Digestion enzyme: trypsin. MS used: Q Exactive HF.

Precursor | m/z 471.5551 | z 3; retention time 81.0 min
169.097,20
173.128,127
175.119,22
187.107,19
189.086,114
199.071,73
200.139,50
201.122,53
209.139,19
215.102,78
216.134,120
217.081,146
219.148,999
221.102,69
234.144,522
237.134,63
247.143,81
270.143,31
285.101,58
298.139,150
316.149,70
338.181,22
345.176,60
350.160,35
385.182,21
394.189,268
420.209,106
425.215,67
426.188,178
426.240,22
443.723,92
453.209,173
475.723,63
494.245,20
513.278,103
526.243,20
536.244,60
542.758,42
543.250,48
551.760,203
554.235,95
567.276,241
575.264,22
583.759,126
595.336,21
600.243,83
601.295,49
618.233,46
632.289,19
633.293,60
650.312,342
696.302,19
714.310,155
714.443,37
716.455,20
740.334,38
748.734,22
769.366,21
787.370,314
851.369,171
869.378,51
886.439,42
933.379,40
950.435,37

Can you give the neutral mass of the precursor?
By the relation M = (m/z − 1.00728) × 3, M is 1411.643 Da.

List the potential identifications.
FVDTVHM(ox)FGESK
Reliability: 0.99

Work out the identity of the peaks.
173.128 internal TV-CO, 187.107 internal VD-CO, 189.086 internal DT-CO, 199.071 internal DT-H2O, 201.122 internal TV, 209.139 internal VH-CO, 215.102 internal VD, 216.134 y2-H2O, 217.081 internal DT, 219.148 a2, 234.144 y2, 237.134 internal VH, 247.143 b2, 285.101 internal HM(ox), 298.139 internal VDT-H2O, 316.149 internal VDT, 338.181 internal TVH, 345.176 y3-H2O, 394.189 y7-CH4SO++, 420.209 y4, 426.188 y7++, 443.723 y8-CH4SO++, 453.209 internal DTVH, 475.723 y8++, 494.245 y9-CH4SO++, 526.243 y9++, 551.760 y10-CH4SO++, 567.276 y5, 583.759 y10++, 601.295 y11-CH4SO++, 633.293 y11++, 650.312 y6-CH4SO, 696.302 y6-H2O, 714.310 y6, 787.370 y7-CH4SO, 851.369 y7, 886.439 y8-CH4SO, 950.435 y8

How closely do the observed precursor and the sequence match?
Referenced to the computed m/z of 471.5553, the error is -0.5 ppm.

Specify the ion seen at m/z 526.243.
mz=526.243; ion=y9++; description=the last 9 residues (TVHMFGESK), charge 2+

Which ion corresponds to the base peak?
For m/z 219.148, the assignment is a2: the first 2 residues (FV), charge 1+, minus CO.

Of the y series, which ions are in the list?
y2, y4, y5, y6, y7, y8, y9, y10 and y11.